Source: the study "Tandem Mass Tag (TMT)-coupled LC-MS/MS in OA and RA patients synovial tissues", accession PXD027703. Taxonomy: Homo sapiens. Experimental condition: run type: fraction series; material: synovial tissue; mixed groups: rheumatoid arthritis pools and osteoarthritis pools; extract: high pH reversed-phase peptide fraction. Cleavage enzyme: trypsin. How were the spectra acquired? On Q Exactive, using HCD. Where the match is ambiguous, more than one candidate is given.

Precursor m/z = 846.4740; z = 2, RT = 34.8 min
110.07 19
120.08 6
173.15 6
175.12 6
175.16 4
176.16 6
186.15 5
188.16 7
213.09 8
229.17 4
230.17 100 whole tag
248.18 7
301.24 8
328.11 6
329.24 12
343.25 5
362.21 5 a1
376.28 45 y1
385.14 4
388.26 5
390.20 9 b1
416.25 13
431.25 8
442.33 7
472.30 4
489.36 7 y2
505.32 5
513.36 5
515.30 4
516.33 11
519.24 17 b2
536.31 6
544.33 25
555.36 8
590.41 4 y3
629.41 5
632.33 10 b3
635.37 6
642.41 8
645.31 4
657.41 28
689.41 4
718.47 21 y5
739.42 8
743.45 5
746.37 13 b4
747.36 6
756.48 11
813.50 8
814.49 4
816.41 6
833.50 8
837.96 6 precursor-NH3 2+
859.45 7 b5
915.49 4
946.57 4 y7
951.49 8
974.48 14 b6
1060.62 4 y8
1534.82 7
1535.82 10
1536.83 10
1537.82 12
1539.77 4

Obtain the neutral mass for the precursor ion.
That works out to 1690.933 Da: (m/z − 1.00728) × 2.

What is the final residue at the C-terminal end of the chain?
Lysine, written K.

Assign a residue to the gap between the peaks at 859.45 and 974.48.
The spacing of 115.03 matches asparagine (N) with deamidation, whose residue mass is 115.03.

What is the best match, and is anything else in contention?
(tmt)-C(cam)EININ(deam)GATLK(tmt)
Reliability: 99%
Next best: none

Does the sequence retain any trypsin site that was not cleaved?
There are none.

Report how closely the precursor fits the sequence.
The mass error is +0.3 ppm, as the calculated m/z is 846.4738.

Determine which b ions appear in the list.
b1, b2, b3, b4, b5 and b6.